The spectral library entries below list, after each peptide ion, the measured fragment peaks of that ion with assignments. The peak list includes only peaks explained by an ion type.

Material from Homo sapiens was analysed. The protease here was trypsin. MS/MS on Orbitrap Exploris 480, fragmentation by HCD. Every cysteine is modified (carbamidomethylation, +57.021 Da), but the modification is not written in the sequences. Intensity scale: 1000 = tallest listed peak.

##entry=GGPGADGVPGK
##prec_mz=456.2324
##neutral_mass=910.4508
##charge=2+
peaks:
127.087	36 "internal GP-CO"
129.102	91 "y(1)-H2O"
130.086	35 "y(1)-NH3"
147.113	76 "y(1)"
155.082	138 "internal GP"
204.134	138 "y(2)"
212.103	43 "b(3)"
269.125	40 "b(4)"
283.176	52 "y(3)-H2O"
301.187	907 "y(3)"
312.167	40 "a(5)"
340.162	86 "b(5)"
341.146	107 "internal PGAD"
390.206	56 "y(9)-H2O 2+"
398.166	38 "internal PGADG"
399.211	1000 "y(9) 2+"
427.721	42 "y(10) 2+"
497.234	56 "internal PGADGV"
572.304	93 "y(6)"
643.341	90 "y(7)"
700.363	282 "y(8)"
Reliability: 0.99

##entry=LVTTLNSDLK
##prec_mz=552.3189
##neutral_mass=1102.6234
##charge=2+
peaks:
129.102	81 "y(1)-H2O"
130.086	58 "y(1)-NH3"
147.113	76 "y(1)"
185.092	32 "internal TT-H2O"
185.165	721 "a(2)"
201.123	53 "internal VT"
203.103	58 "internal TT"
213.160	346 "b(2)"
215.139	34 "internal TL"
260.197	63 "y(2)"
446.243	32 "y(8) 2+"
462.256	56 "y(4)"
486.772	50 "y(9)-H2O 2+"
576.298	115 "y(5)"
689.381	139 "y(6)"
790.430	205 "y(7)"
826.429	33 "b(8)-H2O"
891.478	1000 "y(8)"
990.546	53 "y(9)"
Reliability: 0.99